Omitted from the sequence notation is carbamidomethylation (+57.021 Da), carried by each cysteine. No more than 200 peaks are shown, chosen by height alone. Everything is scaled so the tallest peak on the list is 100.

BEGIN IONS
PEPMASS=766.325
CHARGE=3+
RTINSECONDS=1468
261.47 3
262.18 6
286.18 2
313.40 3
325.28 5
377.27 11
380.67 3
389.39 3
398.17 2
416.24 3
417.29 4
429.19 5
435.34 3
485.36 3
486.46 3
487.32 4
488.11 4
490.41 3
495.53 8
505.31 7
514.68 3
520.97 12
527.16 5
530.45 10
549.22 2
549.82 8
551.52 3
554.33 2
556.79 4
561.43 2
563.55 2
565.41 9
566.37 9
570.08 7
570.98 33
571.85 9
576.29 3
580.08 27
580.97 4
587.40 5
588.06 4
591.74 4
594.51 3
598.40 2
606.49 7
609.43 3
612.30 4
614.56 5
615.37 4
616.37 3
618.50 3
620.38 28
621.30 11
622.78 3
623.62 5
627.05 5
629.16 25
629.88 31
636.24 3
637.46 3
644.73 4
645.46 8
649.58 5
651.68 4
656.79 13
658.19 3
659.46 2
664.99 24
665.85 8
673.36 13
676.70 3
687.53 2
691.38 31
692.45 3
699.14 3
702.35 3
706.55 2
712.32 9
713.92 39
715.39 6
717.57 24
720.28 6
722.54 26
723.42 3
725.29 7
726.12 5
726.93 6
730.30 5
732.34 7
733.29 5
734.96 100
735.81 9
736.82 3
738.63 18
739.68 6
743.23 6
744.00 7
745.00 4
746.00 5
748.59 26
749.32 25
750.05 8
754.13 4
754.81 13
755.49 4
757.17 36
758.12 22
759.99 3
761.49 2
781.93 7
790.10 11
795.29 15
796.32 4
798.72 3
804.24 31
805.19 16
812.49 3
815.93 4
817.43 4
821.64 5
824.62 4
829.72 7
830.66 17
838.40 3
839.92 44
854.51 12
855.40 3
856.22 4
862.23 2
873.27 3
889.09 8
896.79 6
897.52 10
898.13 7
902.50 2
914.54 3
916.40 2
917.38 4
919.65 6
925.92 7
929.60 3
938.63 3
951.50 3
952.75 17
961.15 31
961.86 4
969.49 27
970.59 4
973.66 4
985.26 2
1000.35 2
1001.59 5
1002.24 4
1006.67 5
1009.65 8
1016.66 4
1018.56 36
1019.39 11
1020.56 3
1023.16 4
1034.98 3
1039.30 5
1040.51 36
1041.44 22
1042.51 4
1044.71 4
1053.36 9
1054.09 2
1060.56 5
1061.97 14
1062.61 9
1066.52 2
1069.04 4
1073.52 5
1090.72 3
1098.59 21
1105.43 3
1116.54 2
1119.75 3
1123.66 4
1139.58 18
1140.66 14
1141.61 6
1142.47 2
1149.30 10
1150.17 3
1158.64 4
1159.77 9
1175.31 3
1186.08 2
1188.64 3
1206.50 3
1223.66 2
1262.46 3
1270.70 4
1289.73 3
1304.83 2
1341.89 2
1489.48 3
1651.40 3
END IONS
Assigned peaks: 262.18 -> y2+ | 286.18 -> b2+ | 377.27 -> y3+ | 487.32 -> y4-H2O+ | 505.31 -> y4+ | 520.97 -> y9++ | 530.45 -> b9++ | 580.08 -> b10++ | 587.40 -> b5+ | 620.38 -> y5+ | 621.30 -> y5+ isotope | 629.16 -> b11++ | 664.99 -> b12++ | 673.36 -> y6-H2O+ or a6+ | 691.38 -> y6+ | 692.45 -> y6+ isotope | 722.54 -> b13++ | 790.10 -> y14-H2O++ | 804.24 -> b14++ | 830.66 -> b15-H2O++ | 854.51 -> y7+ | 855.40 -> y7+ isotope | 961.15 -> b17++ | 969.49 -> y8+ | 970.59 -> y8+ isotope | 1009.65 -> b18-H2O++ | 1018.56 -> b18++ | 1040.51 -> y9+ | 1061.97 -> b19++ | 1139.58 -> y10+ | 1140.66 -> y10+ isotope
Sequence: EREGDNDENVVADYADQN(+0.98)SR - 95%
Modified residues: deamidation on N18
Molecular formula: C90H137N29O42
Calculated mass: 2295.9476 Da
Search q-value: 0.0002
From protein: Amidophosphoribosyltransferase (B2M23_19160, A0AAC9W4N7)
Protein positions: 404-423
Species: Eubacterium limosum

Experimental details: Species: Eubacterium limosum. Protein cleavage by trypsin. Spectra were acquired on Orbitrap Fusion. Fragment tolerance: 0.5 m/z.